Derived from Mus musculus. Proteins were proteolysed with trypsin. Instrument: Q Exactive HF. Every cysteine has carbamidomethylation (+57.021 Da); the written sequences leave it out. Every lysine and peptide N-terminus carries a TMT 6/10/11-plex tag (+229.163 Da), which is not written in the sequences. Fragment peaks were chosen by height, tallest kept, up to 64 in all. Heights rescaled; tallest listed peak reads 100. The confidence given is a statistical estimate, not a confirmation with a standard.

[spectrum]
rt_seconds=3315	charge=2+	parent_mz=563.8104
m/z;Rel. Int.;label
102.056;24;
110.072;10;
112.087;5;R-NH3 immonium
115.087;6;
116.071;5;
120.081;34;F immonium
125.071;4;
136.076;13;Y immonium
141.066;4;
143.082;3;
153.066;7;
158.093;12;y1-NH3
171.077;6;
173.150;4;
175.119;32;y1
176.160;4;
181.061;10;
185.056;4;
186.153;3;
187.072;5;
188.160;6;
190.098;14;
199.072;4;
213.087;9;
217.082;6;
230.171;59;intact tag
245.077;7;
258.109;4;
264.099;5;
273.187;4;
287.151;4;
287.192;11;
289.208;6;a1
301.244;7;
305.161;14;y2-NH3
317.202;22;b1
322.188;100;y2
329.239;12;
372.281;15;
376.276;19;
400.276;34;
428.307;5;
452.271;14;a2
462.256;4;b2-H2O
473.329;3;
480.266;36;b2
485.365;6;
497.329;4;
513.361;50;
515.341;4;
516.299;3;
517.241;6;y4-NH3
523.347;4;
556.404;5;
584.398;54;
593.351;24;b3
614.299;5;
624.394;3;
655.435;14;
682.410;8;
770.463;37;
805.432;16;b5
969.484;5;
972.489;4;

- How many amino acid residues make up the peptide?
  7 residues long.

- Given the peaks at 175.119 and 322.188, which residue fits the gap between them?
  The spacing comes out at 147.069. That corresponds to phenylalanine (F), residue mass 147.068.

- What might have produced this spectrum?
  SYLPDFR
Confidence: very strong
Runners-up: none close

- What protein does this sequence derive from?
  GDP-L-fucose synthase (Gfus, P23591), residues 291 to 297.

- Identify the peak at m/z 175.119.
  Ion: y1. m/z: 175.119. Corresponds to the last residue (R), charge 1+.